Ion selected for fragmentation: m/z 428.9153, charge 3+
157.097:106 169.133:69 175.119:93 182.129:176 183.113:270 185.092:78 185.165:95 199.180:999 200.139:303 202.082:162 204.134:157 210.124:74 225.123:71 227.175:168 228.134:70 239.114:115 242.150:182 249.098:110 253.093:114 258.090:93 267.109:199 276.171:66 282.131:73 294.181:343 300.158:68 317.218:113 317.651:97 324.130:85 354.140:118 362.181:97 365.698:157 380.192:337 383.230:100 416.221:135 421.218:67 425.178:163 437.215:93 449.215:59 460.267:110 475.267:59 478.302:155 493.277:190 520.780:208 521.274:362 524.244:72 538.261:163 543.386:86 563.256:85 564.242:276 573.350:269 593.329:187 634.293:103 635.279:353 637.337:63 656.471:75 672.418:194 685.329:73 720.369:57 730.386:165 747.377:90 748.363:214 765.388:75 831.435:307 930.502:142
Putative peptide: LIQVTHDALFK
Confidence: secure, 99%
Modified residues: none
Chemical formula: C60H97N15O16
Error: +0.2 ppm
Matched intensity: 40%
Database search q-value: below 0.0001
Protein: Methionine aminopeptidase (map, Q5LM02)
Position in protein: 133-143
Protein's organism: Ruegeria pomeroyi
Order not fixed by the main ion series: F10-K11
Assigned peaks: 294.18 y2, 204.13 y3²⁺, 478.30 y4, 593.33 y5, 730.39 y6, 365.70 y6²⁺, 831.44 y7, 416.22 y7²⁺, 930.50 y8, 227.18 b2, 276.17 y2-H2O, 520.78 y9-H2O²⁺, 521.27 y9-NH3²⁺, 199.18 a2, 324.13 int(HDA), 354.14 int(THD), 425.18 int(THDA), 437.22 int(HDAL)

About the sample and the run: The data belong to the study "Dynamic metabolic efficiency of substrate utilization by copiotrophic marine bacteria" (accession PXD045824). The study's record names Alteromonas macleodii and Ruegeria pomeroyi DSS-3. The sample: strain: DSS-3; material: cells; medium: glucose + acetate. Digestion: trypsin. Acquired on Orbitrap Fusion.